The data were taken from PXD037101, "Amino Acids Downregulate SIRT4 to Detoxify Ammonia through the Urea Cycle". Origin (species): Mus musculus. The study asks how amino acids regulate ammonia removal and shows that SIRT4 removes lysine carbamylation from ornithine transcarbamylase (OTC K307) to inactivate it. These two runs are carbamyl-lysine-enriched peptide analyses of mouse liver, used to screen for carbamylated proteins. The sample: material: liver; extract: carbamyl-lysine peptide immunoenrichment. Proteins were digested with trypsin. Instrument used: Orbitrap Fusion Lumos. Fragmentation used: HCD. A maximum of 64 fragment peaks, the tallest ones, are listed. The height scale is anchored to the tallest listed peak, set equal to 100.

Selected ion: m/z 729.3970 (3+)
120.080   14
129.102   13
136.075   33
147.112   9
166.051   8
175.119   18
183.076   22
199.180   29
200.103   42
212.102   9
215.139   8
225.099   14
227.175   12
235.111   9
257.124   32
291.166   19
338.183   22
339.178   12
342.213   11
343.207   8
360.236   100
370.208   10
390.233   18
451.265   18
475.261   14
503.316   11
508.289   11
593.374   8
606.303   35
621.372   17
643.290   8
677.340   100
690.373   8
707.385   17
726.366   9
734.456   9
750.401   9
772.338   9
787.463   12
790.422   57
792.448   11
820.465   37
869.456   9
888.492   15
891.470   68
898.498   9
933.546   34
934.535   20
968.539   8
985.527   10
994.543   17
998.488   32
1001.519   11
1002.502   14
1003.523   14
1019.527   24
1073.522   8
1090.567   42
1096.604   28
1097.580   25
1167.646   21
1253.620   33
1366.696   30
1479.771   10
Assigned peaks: y5 = 677.340; y2 = 360.236; y7 = 891.470; y6 = 790.422; b2 = 200.103; y9 = 1090.567; b8 = 820.465; y4 = 606.303; b9 = 933.546; imm. Y = 136.075; y10 = 1253.620; b3 = 257.124; internal-LI-28 = 199.180; b10 = 1096.604; y8 = 1019.527; internal-ISH = 338.183; b2-17 = 183.076; b11 = 1167.646; y1 = 175.119; internal-LISH = 451.265; b7 = 707.385; y8-17 = 1002.502; y3 = 475.261; internal-SH = 225.099; internal-LI = 227.175; a4 = 342.213; y8-18 = 1001.519; y17-17(2+) = 985.527; b4 = 370.208; internal-TL = 215.139; b13-17(2+) = 690.373; y2-17 = 343.207
Leading candidate: AQGLISHIIYAQTLAMDK(cam)R (confidence 90%)
Precursor error: +0.6 ppm; Intensity explained: 69%; Bonds covered: 15 of 18; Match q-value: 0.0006; Order taken from the database: A1-Q2, I5-H7